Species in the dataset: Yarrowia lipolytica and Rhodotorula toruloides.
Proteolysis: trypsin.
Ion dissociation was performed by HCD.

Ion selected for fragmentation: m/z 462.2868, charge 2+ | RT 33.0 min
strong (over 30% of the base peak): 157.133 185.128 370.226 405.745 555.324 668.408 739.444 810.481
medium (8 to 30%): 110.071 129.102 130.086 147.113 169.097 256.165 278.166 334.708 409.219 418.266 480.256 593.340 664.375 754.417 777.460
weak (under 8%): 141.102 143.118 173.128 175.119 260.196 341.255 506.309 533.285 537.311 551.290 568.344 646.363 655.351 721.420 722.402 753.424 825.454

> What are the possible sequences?
LAAIHSAIK
Chance of being right: 99%

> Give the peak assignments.
110.071 = imm. H, 129.102 = y1-H2O+, 130.086 = y1-NH3+, 147.113 = y1+, 157.133 = a2+, 185.128 = b2+, 256.165 = b3+, 260.196 = y2+, 278.166 = y5++, 334.708 = y6++, 370.226 = y7++, 405.745 = y8++, 409.219 = int(AIHS), 418.266 = y4+, 506.309 = b5+, 537.311 = y5-H2O+, 555.324 = y5+, 593.340 = b6+, 646.363 = b7-H2O+, 664.375 = b7+, 668.408 = y6+, 739.444 = y7+, 777.460 = b8+, 810.481 = y8+